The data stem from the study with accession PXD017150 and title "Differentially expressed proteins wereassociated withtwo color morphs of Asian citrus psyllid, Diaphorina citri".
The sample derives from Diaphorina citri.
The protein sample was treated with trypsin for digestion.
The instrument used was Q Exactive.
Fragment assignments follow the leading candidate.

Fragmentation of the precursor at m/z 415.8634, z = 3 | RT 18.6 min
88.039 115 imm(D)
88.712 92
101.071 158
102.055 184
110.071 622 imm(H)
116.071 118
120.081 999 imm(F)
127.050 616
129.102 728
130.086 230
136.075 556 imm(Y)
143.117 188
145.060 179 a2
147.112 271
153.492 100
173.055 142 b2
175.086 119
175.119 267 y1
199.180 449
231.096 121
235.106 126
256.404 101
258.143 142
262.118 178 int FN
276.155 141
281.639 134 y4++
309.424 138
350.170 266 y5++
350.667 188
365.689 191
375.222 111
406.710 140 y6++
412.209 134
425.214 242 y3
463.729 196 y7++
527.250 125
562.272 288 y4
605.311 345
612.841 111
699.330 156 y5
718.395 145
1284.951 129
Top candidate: GDFNIHHYSR
Confidence in the match: firm
Lower-ranked matches: none
Formula: C55H76N18O16 | Theoretical neutral mass: 1244.5687 Da | From protein: Uncharacterized protein LOC103518490 (LOC103518490, A0A3Q0JG74) | Protein positions: 861-870 | Residues whose order the peaks leave open: G1-D2, Y8-S9